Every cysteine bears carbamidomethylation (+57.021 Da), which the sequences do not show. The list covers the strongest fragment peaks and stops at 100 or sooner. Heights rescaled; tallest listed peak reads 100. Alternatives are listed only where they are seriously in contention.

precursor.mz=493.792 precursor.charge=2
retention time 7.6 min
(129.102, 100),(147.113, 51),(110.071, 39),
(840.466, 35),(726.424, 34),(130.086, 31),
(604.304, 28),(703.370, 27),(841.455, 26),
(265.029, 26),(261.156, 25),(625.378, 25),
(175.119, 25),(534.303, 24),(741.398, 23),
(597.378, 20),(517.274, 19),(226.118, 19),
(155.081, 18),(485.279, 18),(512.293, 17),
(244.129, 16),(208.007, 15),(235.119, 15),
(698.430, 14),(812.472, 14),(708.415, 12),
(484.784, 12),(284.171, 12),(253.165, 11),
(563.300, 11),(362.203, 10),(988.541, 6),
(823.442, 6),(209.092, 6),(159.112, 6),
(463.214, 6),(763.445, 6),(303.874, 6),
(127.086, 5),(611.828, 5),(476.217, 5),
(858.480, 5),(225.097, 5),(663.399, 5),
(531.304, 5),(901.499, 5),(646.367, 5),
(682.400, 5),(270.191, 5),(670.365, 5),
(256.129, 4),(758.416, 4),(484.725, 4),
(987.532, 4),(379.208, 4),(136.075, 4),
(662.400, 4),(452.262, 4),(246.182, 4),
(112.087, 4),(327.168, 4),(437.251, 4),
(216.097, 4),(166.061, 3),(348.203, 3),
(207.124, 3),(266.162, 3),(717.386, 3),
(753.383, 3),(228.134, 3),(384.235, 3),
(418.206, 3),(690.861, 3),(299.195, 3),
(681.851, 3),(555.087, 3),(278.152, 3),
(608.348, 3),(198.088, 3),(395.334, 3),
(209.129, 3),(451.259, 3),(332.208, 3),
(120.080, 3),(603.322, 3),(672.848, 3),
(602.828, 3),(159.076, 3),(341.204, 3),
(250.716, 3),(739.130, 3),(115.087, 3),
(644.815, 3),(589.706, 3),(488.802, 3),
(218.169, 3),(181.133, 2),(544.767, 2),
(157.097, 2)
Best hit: LRNQLTNK (prob. 99%)
Elemental formula: C41H75N15O13 | Calculated mass: 985.5669 Da | Backbone bonds with an ion: 7 of 7 | Source protein: Golgin subfamily A member 5 (GOLGA5, Q8TBA6) | Stretches of unproven order: none
Peak annotations:
- y1, 147.113
- y2, 261.156
- y3, 362.203
- y6, 717.386
- y7(2+), 437.251
- b2, 270.191
- b3, 384.235
- b4, 512.293
- b5, 625.378
- b6, 726.424
- b7, 840.466
- y1-H2O, 129.102
- y1-NH3, 130.086
- y2-NH3, 244.129
- b2-NH3, 253.165
- b5-NH3, 608.348
- b6-H2O, 708.415
- b7-NH3, 823.442
- a5, 597.378
- a6, 698.430
- a7, 812.472
- p-H2O(2+), 484.784
- p-NH3(2+), 485.279
- imm. R-NH3, 112.087

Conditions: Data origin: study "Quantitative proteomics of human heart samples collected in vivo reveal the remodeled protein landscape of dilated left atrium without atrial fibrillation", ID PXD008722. The sample analysed here came from Homo sapiens. Sample details: material: right atrium biopsy; clinical group: mitral valve regurgitation; fraction: 6. The digesting enzyme was trypsin. Spectra were recorded on Q Exactive using HCD fragmentation.